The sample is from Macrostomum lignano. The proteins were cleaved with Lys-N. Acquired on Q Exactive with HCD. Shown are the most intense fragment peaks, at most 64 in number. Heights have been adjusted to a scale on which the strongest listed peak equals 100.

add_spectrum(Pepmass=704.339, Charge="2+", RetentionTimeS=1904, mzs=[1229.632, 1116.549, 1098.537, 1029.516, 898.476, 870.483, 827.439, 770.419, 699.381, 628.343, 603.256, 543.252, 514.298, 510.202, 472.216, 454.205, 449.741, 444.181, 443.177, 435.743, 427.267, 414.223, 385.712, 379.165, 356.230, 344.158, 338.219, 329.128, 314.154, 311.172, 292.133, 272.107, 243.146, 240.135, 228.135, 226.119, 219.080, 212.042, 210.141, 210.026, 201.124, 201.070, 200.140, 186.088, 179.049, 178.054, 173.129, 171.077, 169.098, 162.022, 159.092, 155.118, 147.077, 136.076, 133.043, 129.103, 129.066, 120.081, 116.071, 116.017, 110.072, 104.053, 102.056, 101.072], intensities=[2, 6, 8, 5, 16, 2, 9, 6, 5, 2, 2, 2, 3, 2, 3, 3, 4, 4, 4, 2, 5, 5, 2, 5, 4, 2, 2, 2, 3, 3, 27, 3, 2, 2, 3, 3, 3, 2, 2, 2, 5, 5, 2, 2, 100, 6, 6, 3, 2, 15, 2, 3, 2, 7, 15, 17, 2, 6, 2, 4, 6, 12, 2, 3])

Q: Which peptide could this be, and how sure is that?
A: KNIASGGAAGAMSLC[+57.0215]
Probability correct: 99%

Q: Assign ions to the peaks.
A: {"101.07": "int(GA-CO)", "104.05": "M immonium", "129.07": "int(GA)", "133.04": "C(cam) immonium", "173.13": "int(SL-CO)", "179.05": "y1", "186.09": "int(GGA)", "200.14": "int(NI-CO)", "201.07": "int(MS-H2O)", "201.12": "int(SL)", "219.08": "int(MS)", "226.12": "b2-NH3", "228.14": "int(NI)", "243.15": "b2", "292.13": "y2", "338.22": "b3-H2O", "356.23": "b3", "379.17": "y3", "385.71": "b9++", "414.22": "b10++", "427.27": "b4", "449.74": "b11++", "510.20": "y4", "514.30": "b5", "628.34": "b7", "699.38": "b8", "770.42": "b9", "827.44": "b10", "870.48": "a11", "898.48": "b11", "1029.52": "b12", "1098.54": "b13-H2O", "1116.55": "b13", "1229.63": "b14"}